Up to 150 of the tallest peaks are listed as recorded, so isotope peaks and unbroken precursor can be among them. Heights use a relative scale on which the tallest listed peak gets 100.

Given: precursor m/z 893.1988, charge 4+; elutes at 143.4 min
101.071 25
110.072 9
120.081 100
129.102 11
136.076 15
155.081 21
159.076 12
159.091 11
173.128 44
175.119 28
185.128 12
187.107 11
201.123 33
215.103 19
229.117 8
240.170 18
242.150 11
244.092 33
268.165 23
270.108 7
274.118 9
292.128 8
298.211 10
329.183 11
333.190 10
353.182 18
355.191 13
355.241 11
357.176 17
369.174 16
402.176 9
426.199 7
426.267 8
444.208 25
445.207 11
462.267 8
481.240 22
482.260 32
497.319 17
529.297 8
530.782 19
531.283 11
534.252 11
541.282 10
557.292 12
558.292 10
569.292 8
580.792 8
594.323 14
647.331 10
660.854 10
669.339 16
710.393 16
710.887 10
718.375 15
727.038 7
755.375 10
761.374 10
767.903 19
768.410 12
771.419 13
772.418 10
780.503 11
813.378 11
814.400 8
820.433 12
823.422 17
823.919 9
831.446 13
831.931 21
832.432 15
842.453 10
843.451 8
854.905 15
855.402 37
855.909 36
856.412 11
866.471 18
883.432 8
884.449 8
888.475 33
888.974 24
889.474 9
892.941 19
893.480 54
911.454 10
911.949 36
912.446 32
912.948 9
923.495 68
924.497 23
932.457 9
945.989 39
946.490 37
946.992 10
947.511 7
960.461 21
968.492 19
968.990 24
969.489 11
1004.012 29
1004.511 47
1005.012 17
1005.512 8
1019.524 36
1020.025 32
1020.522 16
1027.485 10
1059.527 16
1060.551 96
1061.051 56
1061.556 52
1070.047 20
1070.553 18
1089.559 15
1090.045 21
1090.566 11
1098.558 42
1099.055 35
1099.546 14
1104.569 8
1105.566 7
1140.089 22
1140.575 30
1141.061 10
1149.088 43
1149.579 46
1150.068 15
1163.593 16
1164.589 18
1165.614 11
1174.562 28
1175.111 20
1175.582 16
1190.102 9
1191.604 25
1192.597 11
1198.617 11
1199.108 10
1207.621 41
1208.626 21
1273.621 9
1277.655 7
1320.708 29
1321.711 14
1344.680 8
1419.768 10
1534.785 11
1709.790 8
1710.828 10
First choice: VDPGISWQSGFVTGTFDLQDVLFHGGSSFTVLR
Estimated probability: 0.99
Molecular formula: C164H241N41O49; Precursor error: +1.0 ppm; Intensity explained: 53%; Backbone bonds with an ion: 23 of 32; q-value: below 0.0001; Residues whose order the peaks leave open: V1-D2, P3-G4, S9-G10, G26-L32
Fragment annotation: y_1 = 175.12, y_8 = 866.47, y_9 = 923.50, y_10 = 1060.55, y_10^2+ = 530.78, y_11 = 1207.62, y_12 = 1320.71, y_12^2+ = 660.85, y_13 = 1419.77, y_13^2+ = 710.39, y_14 = 1534.79, y_14^2+ = 767.90, y_15^2+ = 831.93, y_16^2+ = 888.48, y_17^2+ = 945.99, y_18^2+ = 1019.52, y_19^2+ = 1070.05, y_20^2+ = 1098.56, y_21^2+ = 1149.09, y_22^2+ = 1198.62, b_2 = 215.10, b_4 = 369.17, b_5 = 482.26, b_6 = 569.29, b_7 = 755.38, b_8 = 883.43, b_10 = 1027.49, b_11 = 1174.56, b_12 = 1273.62, y_15-NH3^2+ = 823.42, y_20-H2O^2+ = 1089.56, y_20-NH3^2+ = 1090.05, y_21-H2O^2+ = 1140.09, y_21-NH3^2+ = 1140.58, a_2 = 187.11, int PG = 155.08, int TG = 159.08, int DL = 229.12, int LQ = 242.15, int QD = 244.09, int PGI = 268.17, int DPG = 270.11, int SW = 274.12, int SGF = 292.13, int DLQ = 357.18, int SWQ = 402.18, int PGISWQ = 669.34, imm(Q) = 101.07, imm(H) = 110.07, imm(F) = 120.08, imm(W) = 159.09, y_10^2+ isotope = 531.28, y_14^2+ isotope = 768.41, y_15-NH3^2+ isotope = 823.92, y_15^2+ isotope = 832.43, y_16^2+ isotope = 888.97, y_16^2+ 2nd isotope = 889.47, y_9 isotope = 924.50, y_17^2+ isotope = 946.49, y_17^2+ 2nd isotope = 946.99, y_18^2+ isotope = 1020.03, y_18^2+ 2nd isotope = 1020.52, y_10 isotope = 1061.56, y_19^2+ isotope = 1070.55, y_20^2+ isotope = 1099.06, y_22^2+ isotope = 1199.11, y_11 isotope = 1208.63, y_12 isotope = 1321.71
Another precursor seems to contribute: SLQDIIAILGMDELSEEDKLTVSR/3 at m/z 892.47, with b_2 = 201.12, b_3 = 329.18, b_4 = 444.21, y_4 = 462.27, b_5 = 557.29, y_8 = 947.51, y_10 = 1163.59

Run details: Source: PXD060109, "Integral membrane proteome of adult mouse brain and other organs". Derived from Mus musculus. Sample details: genotype: wild type; material: skeletal muscle; extract: integral membrane fraction (carbonate-extracted); time: adult. Digestion of the proteins employed trypsin.